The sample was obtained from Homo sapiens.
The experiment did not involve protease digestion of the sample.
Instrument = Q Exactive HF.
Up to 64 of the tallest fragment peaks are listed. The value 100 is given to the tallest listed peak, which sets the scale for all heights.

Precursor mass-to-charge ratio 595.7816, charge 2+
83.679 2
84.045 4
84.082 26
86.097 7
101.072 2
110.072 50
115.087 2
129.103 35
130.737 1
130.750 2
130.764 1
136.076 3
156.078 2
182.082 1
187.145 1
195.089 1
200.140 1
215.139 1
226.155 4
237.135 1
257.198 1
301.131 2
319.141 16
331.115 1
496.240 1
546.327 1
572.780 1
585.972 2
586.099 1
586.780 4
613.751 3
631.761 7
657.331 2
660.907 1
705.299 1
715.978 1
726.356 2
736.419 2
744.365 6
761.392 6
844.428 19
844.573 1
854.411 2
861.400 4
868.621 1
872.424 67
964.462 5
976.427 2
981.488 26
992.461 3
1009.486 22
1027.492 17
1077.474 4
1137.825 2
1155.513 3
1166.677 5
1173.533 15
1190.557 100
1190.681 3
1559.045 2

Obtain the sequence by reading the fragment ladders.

From precursor m/z 595.7816 and charge 2+, the neutral mass comes to 1189.549 Da.

y ladder (C-terminus first), start = water + proton (19.018):
y1 182.082: +163.064 = Y
y2 319.141: +137.059 = H
y(n) 705.299: +386.158 = a stretch of undetermined residues
y(n) 861.400: +156.101 = R
y(n) 976.427: +115.027 = D
y(n) 1077.474: +101.047 = T
Delta (MH+ - last y): 113.08 = L/I

Starting from a proton (1.007), the b series reads from the N-terminus:
b2 215.139: +214.132 = a gap that fits L/I + T (order open)
b(n) 657.331: +442.192 = a stretch of undetermined residues
b(n) 744.365: +87.034 = S
b(n) 872.424: +128.059 = Q
b(n) 1009.486: +137.062 = H
Delta mass, final b ion to full peptide (MH+ minus water): 163.06 = Y

From b 657.331, y 705.299 and the neutral mass: 171.07 = a gap that fits G + N (order open)

The steps fix LTDR(171.07 Da)SQHY, where a mass stands for residues that they leave open. Read L as L or I.

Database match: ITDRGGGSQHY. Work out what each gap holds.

- GGG: calculated 171.064, observed 171.07
Total: 1189.548 Da calculated, 1189.549 Da from the precursor.

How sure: firm
Peak assignments:
* 84.045 = Q-NH3 immonium
* 86.097 = L/I immonium
* 101.072 = Q immonium
* 110.072 = H immonium
* 136.076 = Y immonium
* 182.082 = y1
* 187.145 = a2
* 215.139 = b2
* 301.131 = y2-H2O
* 319.141 = y2
* 496.240 = b10-H2O++
* 586.780 = precursor-H2O++
* 657.331 = b7
* 705.299 = y7
* 726.356 = b8-H2O
* 744.365 = b8
* 844.428 = a9
* 854.411 = b9-H2O
* 861.400 = y8
* 872.424 = b9
* 976.427 = y9
* 981.488 = a10
* 992.461 = b10-NH3
* 1009.486 = b10
* 1077.474 = y10
* 1190.557 = precursor